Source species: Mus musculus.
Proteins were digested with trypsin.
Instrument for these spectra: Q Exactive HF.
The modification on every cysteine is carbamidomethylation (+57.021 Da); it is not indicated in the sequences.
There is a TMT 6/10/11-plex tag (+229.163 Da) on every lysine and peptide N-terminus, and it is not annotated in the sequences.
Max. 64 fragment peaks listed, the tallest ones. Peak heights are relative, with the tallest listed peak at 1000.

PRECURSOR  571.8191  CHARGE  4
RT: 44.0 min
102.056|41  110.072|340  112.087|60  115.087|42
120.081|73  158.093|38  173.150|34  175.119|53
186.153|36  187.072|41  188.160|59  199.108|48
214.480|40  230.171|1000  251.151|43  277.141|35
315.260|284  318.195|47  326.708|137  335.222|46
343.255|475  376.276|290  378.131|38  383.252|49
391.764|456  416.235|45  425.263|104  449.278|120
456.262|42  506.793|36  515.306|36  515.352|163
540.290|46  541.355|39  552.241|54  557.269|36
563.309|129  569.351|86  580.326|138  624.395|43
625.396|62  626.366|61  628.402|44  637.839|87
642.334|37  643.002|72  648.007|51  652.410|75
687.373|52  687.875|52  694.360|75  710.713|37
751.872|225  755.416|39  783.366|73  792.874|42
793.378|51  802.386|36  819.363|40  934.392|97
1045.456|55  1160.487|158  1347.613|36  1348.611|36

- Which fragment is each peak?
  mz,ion
376.276,y1
335.222,y3(2+)
391.764,y4(2+)
449.278,y5(2+)
506.793,y6(2+)
580.326,y7(2+)
637.839,y8(2+)
687.373,y9(2+)
648.007,y14(3+)
343.255,b1
569.351,b3
755.416,b5
456.262,b6(2+)
563.309,b8(2+)
694.360,b10(2+)
751.872,b11(2+)
515.352,y2-17
652.410,y3-17
326.708,y3-17(2+)
383.252,y4-17(2+)
315.260,a1
541.355,a3
187.072,int. EG
251.151,int. IH
378.131,int. DFD
102.056,imm. E
110.072,imm. H
112.087,imm. R-17
120.081,imm. F
230.171,cleaved tag
687.875,y9(2+) M+1

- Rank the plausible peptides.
  IPEGERVDFDDIHRK [very strong, 99%]